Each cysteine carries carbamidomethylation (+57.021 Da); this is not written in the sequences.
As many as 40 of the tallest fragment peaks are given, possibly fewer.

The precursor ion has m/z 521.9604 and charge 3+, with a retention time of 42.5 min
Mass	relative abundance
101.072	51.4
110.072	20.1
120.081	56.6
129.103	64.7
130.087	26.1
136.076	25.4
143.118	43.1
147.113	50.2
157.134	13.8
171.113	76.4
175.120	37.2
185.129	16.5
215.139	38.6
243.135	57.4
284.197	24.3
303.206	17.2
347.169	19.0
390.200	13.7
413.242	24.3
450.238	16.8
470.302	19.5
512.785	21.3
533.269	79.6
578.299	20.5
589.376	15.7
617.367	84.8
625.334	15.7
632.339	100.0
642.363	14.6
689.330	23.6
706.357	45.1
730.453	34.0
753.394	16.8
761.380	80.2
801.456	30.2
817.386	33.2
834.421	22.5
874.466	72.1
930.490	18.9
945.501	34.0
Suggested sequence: KVIEFLQQQM(ox)GVK, probability 99%
Modifications: oxidation on M10 | Molecular formula: C70H118N18O20S | Monoisotopic mass: 1562.8490 Da | Precursor error: +6.6 ppm | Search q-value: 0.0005 | From protein: Isocitrate dehydrogenase [NADP] (icd, A0ABT6TD27) | Location: 174-186 | Neutral mass: 1562.859 Da | Order taken from the database: K1-E4, G11-V12
Interpreted peaks: {"147.11": "y1", "303.21": "y3", "450.24": "y4", "578.30": "y5", "706.36": "y6", "834.42": "y7", "470.30": "b4", "617.37": "b5", "730.45": "b6", "129.10": "y1-H2O", "130.09": "y1-NH3", "642.36": "y6-CH4SO", "689.33": "y6-NH3", "817.39": "y7-NH3", "589.38": "a5", "101.07": "immonium Q", "120.08": "immonium F"}

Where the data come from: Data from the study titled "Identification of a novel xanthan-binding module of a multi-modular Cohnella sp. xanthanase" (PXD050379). This sample is of Cohnella sp. origin. Recorded for this sample: strain: 56 VKM B-36720; genome: JAZDQE000000000; material: culture supernatant (secretome); extract: in-gel tryptic digest. Digest: trypsin. Fragmentation by HCD; spectra measured on Q Exactive HF.